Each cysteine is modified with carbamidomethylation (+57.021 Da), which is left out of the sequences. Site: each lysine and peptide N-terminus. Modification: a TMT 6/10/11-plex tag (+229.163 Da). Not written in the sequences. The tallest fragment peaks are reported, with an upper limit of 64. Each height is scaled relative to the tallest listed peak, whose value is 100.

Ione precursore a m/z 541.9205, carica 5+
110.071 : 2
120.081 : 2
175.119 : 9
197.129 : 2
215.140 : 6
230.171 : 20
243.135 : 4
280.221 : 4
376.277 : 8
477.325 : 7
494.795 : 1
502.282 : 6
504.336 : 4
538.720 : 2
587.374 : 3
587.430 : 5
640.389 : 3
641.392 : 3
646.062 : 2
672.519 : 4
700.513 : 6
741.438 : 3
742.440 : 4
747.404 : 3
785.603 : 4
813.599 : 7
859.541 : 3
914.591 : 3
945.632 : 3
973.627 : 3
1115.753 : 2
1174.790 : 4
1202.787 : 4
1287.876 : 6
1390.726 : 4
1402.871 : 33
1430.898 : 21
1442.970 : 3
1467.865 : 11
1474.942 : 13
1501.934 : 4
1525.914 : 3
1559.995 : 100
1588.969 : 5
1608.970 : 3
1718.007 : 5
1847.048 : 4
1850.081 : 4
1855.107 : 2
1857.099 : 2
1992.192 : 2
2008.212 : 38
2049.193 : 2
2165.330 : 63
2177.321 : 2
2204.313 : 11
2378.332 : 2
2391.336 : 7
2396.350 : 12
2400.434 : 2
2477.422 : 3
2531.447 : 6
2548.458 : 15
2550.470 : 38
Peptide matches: {"KGKNSIDASEEKPVMR": "99%"}
Chemical formula: C106[13C]16H209N27[15N]4O34S | Calculated monoisotopic mass: 2704.5717 Da | Matched intensity: 20% | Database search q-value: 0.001 | Protein's organism: Homo sapiens | Measured neutral mass: 2704.566 Da
Peak identities:
| m/z | ion |
|---|---|
| 1430.898 | b7 |
| 230.171 | cleaved tag |
| 2204.313 | b12 |
| 175.119 | y1 |
| 502.282 | y4 |
| 587.430 | b1 |
| 1718.007 | b10 |
| 1588.969 | b9 |
| 243.135 | y4-NH3^2 |
| 1202.787 | b5 |
| 1501.934 | b8 |
| 1174.790 | a5 |
| 1847.048 | b11 |
| 1390.726 | y10 |
| 859.541 | y5 |
| 2400.434 | b14 |
| 1115.753 | b4 |
| 494.795 | y6^2 |

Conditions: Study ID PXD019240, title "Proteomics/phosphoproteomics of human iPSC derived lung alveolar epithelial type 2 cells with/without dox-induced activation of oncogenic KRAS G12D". Derived from Homo sapiens. The sample: strain: iPSC line with NKX2-1 GFP and SFTPC tdTomato reporters; material: iPSC-derived alveolar epithelial type 2 cells; genotype: doxycycline-inducible KRAS G12D in AAVS1; extract: whole proteome; tmt mix: doxycycline vs vehicle. Proteins were proteolysed with trypsin. Instrument | Q Exactive HF-X. Charge deconvolution was applied to those fragments whose charge was readable.